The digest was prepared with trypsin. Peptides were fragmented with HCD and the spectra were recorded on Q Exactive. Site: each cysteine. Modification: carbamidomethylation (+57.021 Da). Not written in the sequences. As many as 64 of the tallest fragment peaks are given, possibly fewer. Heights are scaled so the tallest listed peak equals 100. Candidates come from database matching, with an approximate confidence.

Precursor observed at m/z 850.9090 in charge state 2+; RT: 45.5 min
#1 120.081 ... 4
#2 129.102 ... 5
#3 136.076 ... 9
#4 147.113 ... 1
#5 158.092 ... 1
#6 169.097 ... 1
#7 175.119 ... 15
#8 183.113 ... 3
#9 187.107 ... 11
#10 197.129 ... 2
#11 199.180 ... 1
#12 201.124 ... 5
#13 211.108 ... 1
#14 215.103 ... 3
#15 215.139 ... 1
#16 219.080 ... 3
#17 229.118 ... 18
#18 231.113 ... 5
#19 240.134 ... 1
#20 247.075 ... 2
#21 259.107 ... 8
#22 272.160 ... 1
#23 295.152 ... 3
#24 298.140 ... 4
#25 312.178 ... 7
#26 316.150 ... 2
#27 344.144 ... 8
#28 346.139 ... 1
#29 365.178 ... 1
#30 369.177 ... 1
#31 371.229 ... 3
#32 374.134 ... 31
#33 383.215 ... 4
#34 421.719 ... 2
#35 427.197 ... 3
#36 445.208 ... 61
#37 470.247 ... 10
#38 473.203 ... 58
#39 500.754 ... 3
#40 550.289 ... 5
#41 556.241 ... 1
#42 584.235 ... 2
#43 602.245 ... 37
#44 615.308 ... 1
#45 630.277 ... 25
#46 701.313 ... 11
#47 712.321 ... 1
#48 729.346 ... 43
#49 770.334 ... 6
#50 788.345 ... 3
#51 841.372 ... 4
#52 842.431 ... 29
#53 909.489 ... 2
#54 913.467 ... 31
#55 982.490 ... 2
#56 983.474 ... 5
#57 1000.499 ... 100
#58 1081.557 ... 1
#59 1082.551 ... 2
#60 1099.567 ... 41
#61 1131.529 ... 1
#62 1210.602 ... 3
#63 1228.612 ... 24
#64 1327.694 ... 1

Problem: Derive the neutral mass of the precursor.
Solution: 1699.803 Da [(m/z − 1.00728) × 2].

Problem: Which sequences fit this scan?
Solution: {"[Gln->pyro-Glu]-QFDVEVSAIVCSAHR": "99%"}

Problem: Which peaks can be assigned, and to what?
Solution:
| m/z | ion |
|---|---|
| 175.119 | y1 |
| 312.178 | y2 |
| 383.215 | y3 |
| 470.247 | y4 |
| 630.277 | y5 |
| 729.346 | y6 |
| 842.431 | y7 |
| 421.719 | y7^2 |
| 913.467 | y8 |
| 1000.499 | y9 |
| 500.754 | y9^2 |
| 1099.567 | y10 |
| 550.289 | y10^2 |
| 1228.612 | y11 |
| 259.107 | b2 |
| 374.134 | b3 |
| 473.203 | b4 |
| 602.245 | b5 |
| 701.313 | b6 |
| 788.345 | b7 |
| 158.092 | y1-NH3 |
| 295.152 | y2-NH3 |
| 712.321 | y6-NH3 |
| 982.490 | y9-H2O |
| 983.474 | y9-NH3 |
| 1081.557 | y10-H2O |
| 1082.551 | y10-NH3 |
| 1210.602 | y11-H2O |
| 584.235 | b5-H2O |
| 770.334 | b7-H2O |
| 841.372 | b8-H2O |
| 231.113 | a2 |
| 346.139 | a3 |
| 445.208 | a4 |
| 169.097 | int(VS-H2O) |
| 187.107 | int(VS) |
| 201.124 | int(VE-CO) |
| 211.108 | int(VE-H2O) |
| 215.103 | int(DV) |
| 229.118 | int(VE) |
| 272.160 | int(SAI) |
| 298.140 | int(EVS-H2O) |
| 316.150 | int(EVS) |
| 344.144 | int(DVE) |
| 371.229 | int(VSAI) |
| 120.081 | imm F |

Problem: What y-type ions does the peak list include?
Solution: y1, y2, y3, y4, y5, y6, y7, y8, y9, y10 and y11.

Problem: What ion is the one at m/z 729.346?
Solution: mz=729.346; ion=y6; description=the last 6 residues (VCSAHR), charge 1+

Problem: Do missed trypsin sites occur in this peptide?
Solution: None present.

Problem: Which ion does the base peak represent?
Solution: That peak, m/z 1000.499, is y9: the last 9 residues (SAIVCSAHR), charge 1+.